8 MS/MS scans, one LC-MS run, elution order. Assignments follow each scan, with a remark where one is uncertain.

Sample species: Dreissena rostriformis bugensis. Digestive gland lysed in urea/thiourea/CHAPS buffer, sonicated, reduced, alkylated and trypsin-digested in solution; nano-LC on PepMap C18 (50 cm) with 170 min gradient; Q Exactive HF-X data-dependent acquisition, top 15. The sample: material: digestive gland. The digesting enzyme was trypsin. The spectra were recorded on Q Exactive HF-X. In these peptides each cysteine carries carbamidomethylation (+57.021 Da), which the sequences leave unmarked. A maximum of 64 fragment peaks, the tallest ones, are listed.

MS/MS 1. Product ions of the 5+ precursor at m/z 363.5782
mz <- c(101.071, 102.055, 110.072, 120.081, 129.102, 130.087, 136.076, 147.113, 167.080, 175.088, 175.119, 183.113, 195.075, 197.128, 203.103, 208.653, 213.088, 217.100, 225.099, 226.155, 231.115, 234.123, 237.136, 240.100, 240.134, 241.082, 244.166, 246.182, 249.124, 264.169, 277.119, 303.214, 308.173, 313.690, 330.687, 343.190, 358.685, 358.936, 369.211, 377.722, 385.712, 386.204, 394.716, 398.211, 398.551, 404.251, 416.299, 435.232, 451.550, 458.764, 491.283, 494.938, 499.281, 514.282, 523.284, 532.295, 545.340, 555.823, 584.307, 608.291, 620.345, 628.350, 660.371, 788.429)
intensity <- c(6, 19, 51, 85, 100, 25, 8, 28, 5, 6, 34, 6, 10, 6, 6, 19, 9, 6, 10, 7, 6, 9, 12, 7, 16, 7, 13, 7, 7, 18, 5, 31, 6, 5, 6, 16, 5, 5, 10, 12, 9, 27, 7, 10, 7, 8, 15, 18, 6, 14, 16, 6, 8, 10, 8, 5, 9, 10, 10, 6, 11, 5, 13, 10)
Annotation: 147.113 is y1, 246.182 is y2, 404.251 is y4, 491.283 is y5, 608.291 is y11++, 451.550 is y12+++, 129.102 is y1-H2O, 130.087 is y1-NH3, 102.055 is immonium E, 110.072 is immonium H, 120.081 is immonium F, 136.076 is immonium Y
Matches:
- LNFSHGTHEYHSGTVK, 40%

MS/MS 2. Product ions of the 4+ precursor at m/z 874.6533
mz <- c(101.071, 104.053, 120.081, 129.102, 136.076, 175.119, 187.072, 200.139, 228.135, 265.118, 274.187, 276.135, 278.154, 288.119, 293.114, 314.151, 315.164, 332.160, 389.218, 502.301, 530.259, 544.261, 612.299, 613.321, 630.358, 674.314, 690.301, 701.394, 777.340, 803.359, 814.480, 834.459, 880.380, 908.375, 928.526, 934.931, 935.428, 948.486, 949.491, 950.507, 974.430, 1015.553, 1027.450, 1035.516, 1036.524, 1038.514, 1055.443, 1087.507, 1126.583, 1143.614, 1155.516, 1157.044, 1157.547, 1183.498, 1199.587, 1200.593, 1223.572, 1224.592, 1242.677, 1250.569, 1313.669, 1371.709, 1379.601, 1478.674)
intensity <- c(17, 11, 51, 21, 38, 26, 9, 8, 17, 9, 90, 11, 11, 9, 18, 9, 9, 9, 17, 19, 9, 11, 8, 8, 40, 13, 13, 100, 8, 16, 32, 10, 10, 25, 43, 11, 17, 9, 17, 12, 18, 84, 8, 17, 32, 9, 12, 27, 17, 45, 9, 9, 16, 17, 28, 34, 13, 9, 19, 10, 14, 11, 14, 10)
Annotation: 278.154 is y2, 1223.572 is y10, 612.299 is y10++, 934.931 is y17++, 1157.044 is y21++, 690.301 is b5, 777.340 is b6, 908.375 is b7, 1055.443 is b8, 1183.498 is b9, 129.102 is y1-H2O, 880.380 is a7, 1027.450 is a8, 101.071 is immonium Q, 104.053 is immonium M, 120.081 is immonium F, 136.076 is immonium Y, 935.428 is y17++ iso1, 1157.547 is y21++ iso1
Matches:
- FRCPESMFQPSFLGMESAGIHETTYNSIMK, 90%

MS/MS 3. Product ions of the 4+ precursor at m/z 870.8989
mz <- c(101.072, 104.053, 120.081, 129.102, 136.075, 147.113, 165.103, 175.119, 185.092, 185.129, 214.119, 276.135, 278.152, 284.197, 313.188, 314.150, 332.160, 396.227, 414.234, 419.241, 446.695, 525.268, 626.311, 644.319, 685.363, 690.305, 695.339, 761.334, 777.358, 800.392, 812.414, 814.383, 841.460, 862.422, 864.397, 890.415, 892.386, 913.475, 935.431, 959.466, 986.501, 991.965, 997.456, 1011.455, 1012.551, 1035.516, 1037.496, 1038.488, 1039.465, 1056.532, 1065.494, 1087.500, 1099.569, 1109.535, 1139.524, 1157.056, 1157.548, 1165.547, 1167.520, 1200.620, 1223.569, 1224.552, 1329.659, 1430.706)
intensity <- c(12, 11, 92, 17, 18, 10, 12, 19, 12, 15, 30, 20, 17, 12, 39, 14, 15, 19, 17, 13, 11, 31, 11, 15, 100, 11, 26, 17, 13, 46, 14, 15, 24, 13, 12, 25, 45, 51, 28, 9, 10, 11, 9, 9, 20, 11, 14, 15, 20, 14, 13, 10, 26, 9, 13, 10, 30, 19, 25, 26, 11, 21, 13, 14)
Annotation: 147.113 is y1, 278.152 is y2, 1087.500 is y9, 1224.552 is y10, 935.431 is y17++, 991.965 is y18++, 1065.494 is y19++, 1157.548 is y21++, 690.305 is b5, 761.334 is b6, 892.386 is b7, 446.695 is b7++, 1039.465 is b8, 1167.520 is b9, 129.102 is y1-H2O, 1011.455 is a8, 314.150 is PSF-H2O internal, 332.160 is PSF internal, 101.072 is immonium Q, 104.053 is immonium M, 120.081 is immonium F, 136.075 is immonium Y
Matches:
- FRCPEAMFQPSFLGMESAGIHETTYN[+0.9840]SIMK, 80%

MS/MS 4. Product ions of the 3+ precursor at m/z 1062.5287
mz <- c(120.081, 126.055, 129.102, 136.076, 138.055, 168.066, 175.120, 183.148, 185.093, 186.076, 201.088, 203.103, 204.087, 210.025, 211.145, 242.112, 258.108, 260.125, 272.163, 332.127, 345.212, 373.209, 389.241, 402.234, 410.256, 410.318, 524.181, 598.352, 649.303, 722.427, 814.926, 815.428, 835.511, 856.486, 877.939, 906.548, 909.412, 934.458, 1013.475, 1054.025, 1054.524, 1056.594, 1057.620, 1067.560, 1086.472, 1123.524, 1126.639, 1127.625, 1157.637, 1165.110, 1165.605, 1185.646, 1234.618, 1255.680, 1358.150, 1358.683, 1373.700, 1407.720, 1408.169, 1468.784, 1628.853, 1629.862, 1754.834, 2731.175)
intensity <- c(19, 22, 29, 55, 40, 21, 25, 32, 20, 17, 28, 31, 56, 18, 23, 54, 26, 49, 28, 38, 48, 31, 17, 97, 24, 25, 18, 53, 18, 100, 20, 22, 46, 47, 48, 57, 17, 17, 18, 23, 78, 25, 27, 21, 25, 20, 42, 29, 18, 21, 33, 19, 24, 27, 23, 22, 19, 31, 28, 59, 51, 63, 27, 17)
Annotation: 175.120 is y1, 722.427 is y6, 835.511 is y7, 906.548 is y8, 1126.639 is y10, 1255.680 is y11, 1628.853 is y14, 1234.618 is y23++, 203.103 is b2, 260.125 is b3, 373.209 is b4, 1067.560 is y19-H2O++, 185.093 is b2-H2O, 242.112 is b3-H2O, 345.212 is a4, 272.163 is TGI internal, 136.076 is immonium Y, 1629.862 is y14 iso1
Matches:
- TTGIVMDSGDGVSHTVPIYEGYALP[+15.9949]HAILR, 20%
- TTGIVMDSGDGVSHTVPIYEGYALPH[+15.9949]AILR, 15%
These differ only in where the modification sits.

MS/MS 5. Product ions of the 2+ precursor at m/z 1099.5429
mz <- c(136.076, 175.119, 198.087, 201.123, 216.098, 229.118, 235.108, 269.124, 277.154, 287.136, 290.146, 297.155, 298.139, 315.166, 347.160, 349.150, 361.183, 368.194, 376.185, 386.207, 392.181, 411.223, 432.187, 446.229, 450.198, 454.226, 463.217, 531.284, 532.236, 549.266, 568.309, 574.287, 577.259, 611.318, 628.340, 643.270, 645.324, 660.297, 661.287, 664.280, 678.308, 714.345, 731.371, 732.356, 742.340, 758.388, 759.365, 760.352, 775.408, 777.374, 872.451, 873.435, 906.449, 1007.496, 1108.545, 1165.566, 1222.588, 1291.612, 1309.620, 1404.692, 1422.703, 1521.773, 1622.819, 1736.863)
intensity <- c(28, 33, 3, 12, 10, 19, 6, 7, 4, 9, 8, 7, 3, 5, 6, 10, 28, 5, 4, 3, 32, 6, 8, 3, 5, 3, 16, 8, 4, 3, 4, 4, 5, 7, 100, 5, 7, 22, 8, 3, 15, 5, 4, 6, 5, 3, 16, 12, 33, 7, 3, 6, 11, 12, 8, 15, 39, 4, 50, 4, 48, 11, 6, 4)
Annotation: 175.119 is y1, 290.146 is y2, 361.183 is y3, 531.284 is y5, 628.340 is y6, 775.408 is y7, 906.449 is y8, 1007.496 is y9, 229.118 is b2, 392.181 is b3, 463.217 is b4, 577.259 is b5, 1422.703 is b14, 611.318 is y6-NH3, 758.388 is y7-NH3, 1404.692 is b14-H2O, 201.123 is a2, 549.266 is a5, 235.108 is YA internal, 277.154 is LY internal, 315.166 is ISGG internal, 349.150 is YAN internal, 454.226 is PGIAD internal, 136.076 is immonium Y
Matches:
- DLYANIVISGGSTMFPGIADR as its M+1 isotope, 55%
- DLYAN[+0.9840]IVISGGSTMFPGIADR, 30%
The extra dalton could be deamidation or an isotope peak.

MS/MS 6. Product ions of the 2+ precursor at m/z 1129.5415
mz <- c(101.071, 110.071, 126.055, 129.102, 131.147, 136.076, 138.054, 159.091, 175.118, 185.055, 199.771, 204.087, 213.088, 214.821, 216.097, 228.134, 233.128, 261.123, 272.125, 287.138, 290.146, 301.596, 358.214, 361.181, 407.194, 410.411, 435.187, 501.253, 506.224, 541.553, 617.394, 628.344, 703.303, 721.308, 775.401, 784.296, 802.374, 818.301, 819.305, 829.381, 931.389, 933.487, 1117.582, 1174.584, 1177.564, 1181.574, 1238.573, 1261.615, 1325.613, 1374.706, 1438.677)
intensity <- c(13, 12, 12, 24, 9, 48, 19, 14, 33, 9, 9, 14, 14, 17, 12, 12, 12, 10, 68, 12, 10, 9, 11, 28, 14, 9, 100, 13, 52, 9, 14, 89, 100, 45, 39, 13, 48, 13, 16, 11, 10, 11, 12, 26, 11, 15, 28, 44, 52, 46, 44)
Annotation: 175.118 is y1, 290.146 is y2, 361.181 is y3, 628.344 is y6, 775.401 is y7, 1181.574 is y11, 1238.573 is y12, 1325.613 is y13, 1438.677 is y14, 272.125 is b2, 435.187 is b3, 506.224 is b4, 721.308 is b6, 1174.584 is y12-CH4SO, 1261.615 is y13-CH4SO, 1374.706 is y14-CH4SO, 703.303 is b6-H2O, 802.374 is b7-H2O, 407.194 is a3, 216.097 is NT internal, 136.076 is immonium Y
Matches:
- [+43.0058]-DLYANTVLSGGTTM[+15.9949]FPGIADR, 90%

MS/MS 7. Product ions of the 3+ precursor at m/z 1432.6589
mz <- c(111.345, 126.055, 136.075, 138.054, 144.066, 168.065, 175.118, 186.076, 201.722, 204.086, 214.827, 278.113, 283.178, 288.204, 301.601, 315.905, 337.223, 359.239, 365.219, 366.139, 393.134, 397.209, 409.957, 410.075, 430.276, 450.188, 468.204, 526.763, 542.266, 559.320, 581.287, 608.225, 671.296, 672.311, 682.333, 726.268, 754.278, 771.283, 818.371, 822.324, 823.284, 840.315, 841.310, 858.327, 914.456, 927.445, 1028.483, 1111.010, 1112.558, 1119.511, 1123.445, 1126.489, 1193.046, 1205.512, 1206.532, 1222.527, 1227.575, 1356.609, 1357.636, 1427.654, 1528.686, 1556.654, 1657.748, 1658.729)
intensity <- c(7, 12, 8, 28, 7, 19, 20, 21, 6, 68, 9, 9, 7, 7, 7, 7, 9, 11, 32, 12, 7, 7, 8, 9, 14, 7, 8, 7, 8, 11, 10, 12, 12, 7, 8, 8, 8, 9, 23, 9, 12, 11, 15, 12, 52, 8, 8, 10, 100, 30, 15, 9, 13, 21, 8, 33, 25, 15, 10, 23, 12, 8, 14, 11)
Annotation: 175.118 is y1, 288.204 is y2, 359.239 is y3, 430.276 is y4, 559.320 is y5, 914.456 is y8, 1112.558 is y10, 1227.575 is y11, 1356.609 is y12, 1427.654 is y13, 1657.748 is y15, 1119.511 is y21++, 1193.046 is y22++, 608.225 is b5, 771.283 is b6, 858.327 is b7, 1222.527 is b11, 1111.010 is y21-NH3++, 754.278 is b6-NH3, 840.315 is b7-H2O, 841.310 is b7-NH3, 1205.512 is b11-NH3, 278.113 is NY internal, 365.219 is PPAV internal, 397.209 is GPEI internal, 468.204 is PSGPE internal, 581.287 is PSGPEI internal, 136.075 is immonium Y
Matches:
- YSQDNYSPPAVPAIM[+15.9949]EEFPSGPEITEAEDPTPEEEAALR as its M+3 isotope, 75%
- YSQDNYSPPAVP[+15.9949]AIMEEFPSGPEITEAEDPTPEEEAALR as its M+3 isotope, 10%
These differ only in where the modification sits.

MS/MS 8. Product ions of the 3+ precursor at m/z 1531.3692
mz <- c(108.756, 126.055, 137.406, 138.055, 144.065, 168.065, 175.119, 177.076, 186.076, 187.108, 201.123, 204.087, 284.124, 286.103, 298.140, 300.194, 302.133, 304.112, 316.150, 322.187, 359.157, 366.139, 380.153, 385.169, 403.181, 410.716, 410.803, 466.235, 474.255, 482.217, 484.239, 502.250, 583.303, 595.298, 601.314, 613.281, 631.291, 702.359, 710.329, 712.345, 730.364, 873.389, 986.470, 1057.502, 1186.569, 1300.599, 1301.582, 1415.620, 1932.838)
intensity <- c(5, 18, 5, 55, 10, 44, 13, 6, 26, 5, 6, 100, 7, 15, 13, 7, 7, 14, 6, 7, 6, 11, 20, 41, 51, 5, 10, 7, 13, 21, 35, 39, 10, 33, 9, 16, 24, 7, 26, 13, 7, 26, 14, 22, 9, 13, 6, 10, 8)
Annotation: 175.119 is y1, 322.187 is y2, 482.217 is y3, 595.298 is y4, 710.329 is y5, 873.389 is y6, 986.470 is y7, 1057.502 is y8, 1186.569 is y9, 1300.599 is y10, 1415.620 is y11, 187.108 is b2, 302.133 is b3, 403.181 is b4, 502.250 is b5, 601.314 is b6, 730.364 is b7, 284.124 is b3-H2O, 385.169 is b4-H2O, 484.239 is b5-H2O, 583.303 is b6-H2O, 712.345 is b7-H2O, 474.255 is a5, 201.123 is TV internal, 286.103 is SDT-H2O internal, 298.140 is DTV-H2O internal, 300.194 is TVV internal, 304.112 is SDT internal, 316.150 is DTV internal
Matches:
- VSDTVVEPYN[+0.9840]ATLSIHQLVENTDETFCIDNEALYDICFR, 35%
- VSDTVVEPYNATLSIHQLVEN[+0.9840]TDETFCIDNEALYDICFR, 35%
- VSDTVVEPYNATLSIHQLVENTDETFCIDNEALYDICFR as its M+1 isotope, 10%
- VSDTVVEPYNATLSIHQ[+0.9840]LVENTDETFCIDNEALYDICFR, 10%
The extra dalton could be deamidation or an isotope peak.